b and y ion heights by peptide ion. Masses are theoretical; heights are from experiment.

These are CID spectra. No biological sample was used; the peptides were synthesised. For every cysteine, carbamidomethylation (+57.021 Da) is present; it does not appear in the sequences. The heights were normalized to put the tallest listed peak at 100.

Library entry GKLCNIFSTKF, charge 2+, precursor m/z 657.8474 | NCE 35
• 186.124:3 [b2]
• 287.144:1 [b5(2+)]
• 294.181:20 [y2]
• 299.208:16 [b3]
• 315.168:3 [y5(2+)]
• 371.710:1 [y6(2+)]
• 395.229:16 [y3]
• 417.221:3 [b7(2+)]
• 459.238:15 [b4]
• 482.261:39 [y4]
• 511.260:11 [b9(2+)]
• 565.289:28 [y9(2+)]
• 573.281:11 [b5]
• 575.308:66 [b10(2+)]
• 629.329:89 [y5]
• 629.337:89 [y10(2+)]
• 686.365:37 [b6]
• 742.413:17 [y6]
• 833.434:76 [b7]
• 856.456:26 [y7]
• 920.466:38 [b8]
• 1016.487:46 [y8]
• 1021.514:100 [b9]
• 1129.571:64 [y9]
• 1149.609:13 [b10]

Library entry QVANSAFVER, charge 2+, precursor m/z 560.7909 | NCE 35
• 175.119:29 [y1]
• 228.134:25 [b2]
• 299.171:8 [b3]
• 304.162:64 [y2]
• 311.171:1 [y5(2+)]
• 403.230:83 [y3]
• 411.709:4 [y7(2+)]
• 413.214:6 [b4]
• 447.227:24 [y8(2+)]
• 500.246:6 [b5]
• 550.298:100 [y4]
• 571.283:7 [b6]
• 621.336:62 [y5]
• 708.367:53 [y6]
• 718.352:4 [b7]
• 817.420:15 [b8]
• 822.410:25 [y7]
• 893.448:80 [y8]
• 946.463:7 [b9]

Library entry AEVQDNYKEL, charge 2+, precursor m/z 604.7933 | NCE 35
• 201.087:20 [b2]
• 261.145:12 [y2]
• 300.155:18 [b3]
• 389.239:32 [y3]
• 391.190:1 [y6(2+)]
• 428.214:9 [b4]
• 455.219:5 [y7(2+)]
• 474.725:5 [b8(2+)]
• 504.753:57 [y8(2+)]
• 539.246:100 [b9(2+)]
• 543.241:14 [b5]
• 552.303:13 [y4]
• 569.275:5 [y9(2+)]
• 657.284:5 [b6]
• 666.346:16 [y5]
• 781.373:35 [y6]
• 820.347:31 [b7]
• 909.431:32 [y7]
• 948.442:35 [b8]
• 1008.500:27 [y8]
• 1077.485:31 [b9]
• 1137.542:1 [y9]

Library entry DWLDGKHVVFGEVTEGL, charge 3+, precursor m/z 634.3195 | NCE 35
• 189.123:3 [y2]
• 302.114:1 [b2]
• 318.166:3 [y3]
• 358.174:1 [b6(2+)]
• 415.198:1 [b3]
• 419.214:3 [y4]
• 426.704:1 [b7(2+)]
• 476.238:1 [b8(2+)]
• 518.282:2 [y5]
• 525.772:2 [b9(2+)]
• 530.225:1 [b4]
• 587.246:2 [b5]
• 599.306:4 [b10(2+)]
• 647.325:1 [y6]
• 686.367:2 [y13(2+)]
• 692.338:6 [b12(2+)]
• 704.346:1 [y7]
• 715.341:1 [b6]
• 741.872:26 [b13(2+)]
• 792.396:36 [b14(2+)]
• 800.422:7 [y15(2+)]
• 851.415:1 [y8]
• 852.400:1 [b7]
• 856.918:99 [b15(2+)]
• 885.428:100 [b16(2+)]
• 893.462:1 [y16(2+)]
• 950.483:1 [y9]
• 951.468:1 [b8]
• 1049.551:1 [y10]
• 1050.537:1 [b9]
• 1186.610:1 [y11]
• 1197.605:1 [b10]
• 1254.627:1 [b11]
• 1314.705:1 [y12]

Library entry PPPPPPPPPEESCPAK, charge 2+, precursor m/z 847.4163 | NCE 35
• 292.166:1 [b3]
• 315.203:1 [y3]
• 389.218:1 [b4]
• 459.205:1 [y8(2+)]
• 475.233:1 [y4]
• 486.271:1 [b5]
• 507.732:2 [y9(2+)]
• 556.258:11 [y10(2+)]
• 562.265:1 [y5]
• 583.324:1 [b6]
• 604.784:7 [y11(2+)]
• 653.311:45 [y12(2+)]
• 680.377:1 [b7]
• 691.308:1 [y6]
• 701.837:15 [y13(2+)]
• 750.364:100 [y14(2+)]
• 777.429:1 [b8]
• 798.890:11 [y15(2+)]
• 820.351:1 [y7]
• 917.403:1 [y8]
• 1003.525:1 [b10]
• 1014.456:1 [y9]
• 1111.509:3 [y10]
• 1132.567:1 [b11]
• 1208.562:2 [y11]
• 1219.599:1 [b12]
• 1305.614:3 [y12]
• 1379.630:1 [b13]
• 1402.667:1 [y13]
• 1476.683:1 [b14]
• 1499.720:1 [y14]
• 1547.720:1 [b15]
• 1596.773:1 [y15]

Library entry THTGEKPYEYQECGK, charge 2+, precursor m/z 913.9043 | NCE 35
• 340.162:8 [b3]
• 364.165:11 [y3]
• 397.183:2 [b4]
• 457.190:1 [y7(2+)]
• 457.722:1 [b8(2+)]
• 493.208:6 [y4]
• 522.243:1 [b9(2+)]
• 526.226:13 [b5]
• 587.248:1 [y9(2+)]
• 603.775:4 [b10(2+)]
• 621.266:4 [y5]
• 651.295:3 [y10(2+)]
• 654.321:23 [b6]
• 744.327:2 [y12(2+)]
• 751.373:3 [b7]
• 784.329:21 [y6]
• 794.851:35 [y13(2+)]
• 840.852:6 [b14(2+)]
• 1043.479:15 [b9]
• 1076.435:4 [y8]
• 1173.488:100 [y9]
• 1206.543:10 [b10]
• 1301.583:27 [y10]
• 1334.601:7 [b11]
• 1430.626:3 [y11]
• 1463.644:17 [b12]
• 1487.647:15 [y12]
• 1588.695:16 [y13]
• 1623.674:3 [b13]
• 1680.696:1 [b14]

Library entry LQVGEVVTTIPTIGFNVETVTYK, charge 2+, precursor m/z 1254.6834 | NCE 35
• 398.240:1 [b4]
• 411.224:2 [y3]
• 510.292:1 [y4]
• 527.282:1 [b5]
• 611.340:1 [y5]
• 626.351:1 [b6]
• 686.361:1 [y12(2+)]
• 725.419:3 [b7]
• 740.383:1 [y6]
• 791.430:1 [y14(2+)]
• 826.467:2 [b8]
• 839.451:2 [y7]
• 841.954:1 [y15(2+)]
• 892.477:2 [y16(2+)]
• 927.515:4 [b9]
• 942.012:2 [y17(2+)]
• 953.494:1 [y8]
• 1040.599:13 [b10]
• 1100.562:2 [y9]
• 1134.112:1 [y21(2+)]
• 1137.651:1 [b11]
• 1157.584:22 [y10]
• 1238.699:1 [b12]
• 1270.668:1 [y11]
• 1351.783:2 [b13]
• 1371.715:1 [y12]
• 1408.805:1 [b14]
• 1468.768:100 [y13]
• 1581.852:13 [y14]
• 1669.916:1 [b16]
• 1682.900:6 [y15]
• 1768.984:1 [b17]
• 1783.948:9 [y16]
• 1883.016:3 [y17]
• 1898.027:1 [b18]
• 1982.084:1 [y18]
• 1999.075:1 [b19]

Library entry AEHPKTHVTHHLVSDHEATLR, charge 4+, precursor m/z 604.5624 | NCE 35
• 175.119:2 [y1]
• 188.436:1 [b5(3+)]
• 195.129:1 [y3(2+)]
• 201.087:3 [b2]
• 218.103:1 [b4(2+)]
• 222.119:1 [b6(3+)]
• 281.144:1 [y7(3+)]
• 282.150:1 [b5(2+)]
• 288.203:3 [y2]
• 295.169:4 [y5(2+)]
• 310.154:1 [y8(3+)]
• 332.674:3 [b6(2+)]
• 334.510:1 [b9(3+)]
• 338.146:56 [b3]
• 343.177:1 [y9(3+)]
• 363.698:43 [y6(2+)]
• 380.197:1 [b10(3+)]
• 389.251:14 [y3]
• 401.204:8 [b7(2+)]
• 421.212:7 [y7(2+)]
• 425.883:5 [b11(3+)]
• 435.199:1 [b4]
• 450.738:19 [b8(2+)]
• 460.288:77 [y4]
• 464.728:16 [y8(2+)]
• 496.600:10 [b13(3+)]
• 501.262:13 [b9(2+)]
• 514.262:19 [y9(2+)]
• 525.611:4 [b14(3+)]
• 538.950:18 [y14(3+)]
• 563.294:14 [b5]
• 569.791:16 [b10(2+)]
• 570.804:24 [y10(2+)]
• 589.330:58 [y5]
• 618.319:8 [y16(3+)]
• 638.321:24 [b11(2+)]
• 639.333:49 [y11(2+)]
• 661.017:19 [y17(3+)]
• 664.341:8 [b6]
• 676.333:31 [b18(3+)]
• 693.368:2 [y18(3+)]
• 707.863:18 [y12(2+)]
• 710.016:4 [b19(3+)]
• 726.389:22 [y6]
• 744.397:16 [b13(2+)]
• 747.710:3 [b20(3+)]
• 758.387:74 [y13(2+)]
• 782.068:1 [y20(3+)]
• 787.913:6 [b14(2+)]
• 801.400:27 [b7]
• 807.921:23 [y14(2+)]
• 841.416:7 [y7]
• 845.426:100 [b15(2+)]
• 876.450:17 [y15(2+)]
• 900.469:12 [b8]
• 913.956:9 [b16(2+)]
• 926.974:27 [y16(2+)]
• 928.448:39 [y8]
• 991.022:8 [y17(2+)]
• 1001.516:5 [b9]
• 1027.517:28 [y9]
• 1039.548:2 [y18(2+)]
• 1138.575:3 [b10]
• 1140.601:9 [y10]
• 1275.634:1 [b11]
• 1277.660:2 [y11]
• 1414.719:1 [y12]
• 1515.766:1 [y13]
• 1614.835:1 [y14]
• 1689.846:1 [b15]

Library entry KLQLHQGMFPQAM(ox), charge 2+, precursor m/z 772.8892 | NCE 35
• 237.090:2 [y2]
• 242.186:1 [b2]
• 365.149:1 [y3]
• 370.245:2 [b3]
• 403.238:1 [b7(2+)]
• 462.202:62 [y4]
• 468.758:1 [b8(2+)]
• 483.329:5 [b4]
• 542.292:2 [b9(2+)]
• 588.270:2 [y10(2+)]
• 590.818:3 [b10(2+)]
• 609.270:20 [y5]
• 620.388:15 [b5]
• 652.300:5 [y11(2+)]
• 654.848:28 [b11(2+)]
• 690.366:89 [b12(2+)]
• 708.842:12 [y12(2+)]
• 748.446:16 [b6]
• 797.332:5 [y7]
• 805.468:3 [b7]
• 925.391:9 [y8]
• 936.508:24 [b8]
• 1062.450:9 [y9]
• 1083.577:100 [b9]
• 1175.534:5 [y10]
• 1180.630:3 [b10]
• 1303.592:3 [y11]
• 1308.688:6 [b11]
• 1379.725:3 [b12]
• 1416.676:1 [y12]